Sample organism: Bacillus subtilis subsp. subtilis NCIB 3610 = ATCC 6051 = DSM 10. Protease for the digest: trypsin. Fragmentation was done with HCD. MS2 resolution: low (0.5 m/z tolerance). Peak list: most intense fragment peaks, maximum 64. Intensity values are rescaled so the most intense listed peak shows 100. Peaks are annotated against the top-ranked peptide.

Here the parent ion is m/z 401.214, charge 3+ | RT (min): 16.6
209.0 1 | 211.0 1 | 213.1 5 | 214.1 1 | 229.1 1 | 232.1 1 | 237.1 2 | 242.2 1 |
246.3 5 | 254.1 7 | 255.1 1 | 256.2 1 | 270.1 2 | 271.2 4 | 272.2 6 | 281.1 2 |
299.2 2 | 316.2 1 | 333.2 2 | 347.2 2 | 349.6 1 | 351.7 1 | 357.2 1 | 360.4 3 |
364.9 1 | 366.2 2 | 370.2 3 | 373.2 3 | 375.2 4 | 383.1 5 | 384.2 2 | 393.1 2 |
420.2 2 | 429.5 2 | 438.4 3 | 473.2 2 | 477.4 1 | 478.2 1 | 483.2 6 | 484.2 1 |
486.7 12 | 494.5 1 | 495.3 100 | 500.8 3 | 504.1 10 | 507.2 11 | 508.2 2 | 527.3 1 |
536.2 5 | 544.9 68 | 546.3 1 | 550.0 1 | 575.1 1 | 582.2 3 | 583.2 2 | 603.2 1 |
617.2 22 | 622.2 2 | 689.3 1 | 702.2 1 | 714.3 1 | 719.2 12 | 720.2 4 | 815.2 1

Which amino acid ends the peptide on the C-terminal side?
R, arginine.

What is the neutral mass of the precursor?
From (m/z − 1.00728) × 3 we get 1200.620 Da.

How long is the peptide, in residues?
Peptide length = 11 residues.

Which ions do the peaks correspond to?
mz,ion
333.2,y3
420.2,y4
507.2,y5
254.1,y5^2
719.2,y7
360.4,y7^2
438.4,y8^2
495.3,y9^2
544.9,y10^2
213.1,b2
483.2,b4
299.2,a3
486.7,y9-17^2 or y9-18^2
484.2,b4+i
508.2,y5+i
720.2,y7+i

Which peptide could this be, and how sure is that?
LVNRPDSSGTR
Certainty: high

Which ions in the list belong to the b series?
b2 and b4.